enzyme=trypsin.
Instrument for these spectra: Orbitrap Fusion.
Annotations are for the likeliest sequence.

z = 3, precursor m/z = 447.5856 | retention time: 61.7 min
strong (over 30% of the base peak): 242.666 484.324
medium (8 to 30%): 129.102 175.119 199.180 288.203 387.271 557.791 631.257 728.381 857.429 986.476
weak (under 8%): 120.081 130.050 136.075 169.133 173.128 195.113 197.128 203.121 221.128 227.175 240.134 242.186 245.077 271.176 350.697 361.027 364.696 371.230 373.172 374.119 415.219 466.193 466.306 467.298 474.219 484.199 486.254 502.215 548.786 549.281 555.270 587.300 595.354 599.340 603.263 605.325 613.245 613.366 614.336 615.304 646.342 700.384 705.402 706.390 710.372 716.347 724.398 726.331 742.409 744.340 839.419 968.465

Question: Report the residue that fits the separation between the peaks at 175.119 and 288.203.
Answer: With a residue mass of 113.084, leucine or isoleucine (L/I) matches the gap of 113.084.

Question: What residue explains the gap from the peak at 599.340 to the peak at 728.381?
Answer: It works out to 129.041, which fits glutamate (E) (residue mass 129.043).

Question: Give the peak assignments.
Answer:
* 484.32 = y4
* 242.67 = y4 2+
* 387.27 = y3
* 199.18 = a2
* 288.20 = y2
* 557.79 = y9 2+
* 175.12 = y1
* 728.38 = b6
* 857.43 = b7
* 986.48 = y8
* 502.22 = internal KEDE
* 614.34 = y10 2+
* 169.13 = b3-H2O 2+
* 613.37 = y5
* 548.79 = y9-H2O 2+
* 605.33 = y10-H2O 2+
* 467.30 = y4-NH3
* 227.18 = b2
* 968.47 = y8-H2O
* 599.34 = b5
* 271.18 = y2-NH3
* 197.13 = internal PV
* 373.17 = internal KED
* 595.35 = y5-H2O
* 242.19 = internal LK
* 549.28 = y9-NH3 2+
* 710.37 = b6-H2O
* 839.42 = b7-H2O
* 466.31 = b4-H2O
* 742.41 = y6
* 486.25 = internal LKED
* 374.12 = internal EDE
* 724.40 = y6-H2O
* 371.23 = internal LKE
* 245.08 = internal ED
* 364.70 = b6 2+
* 700.38 = a6

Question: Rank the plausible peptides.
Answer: LLKEDEEPVIR (near certain)

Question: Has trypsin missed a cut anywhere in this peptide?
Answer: 1 skipped, after K3.

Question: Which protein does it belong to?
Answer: Phosphoribosylformylglycinamidine synthase (ABID13_000083, A0AA41K4U2, Enterocloster citroniae), residues 105 to 115 (shared; other genes: 2).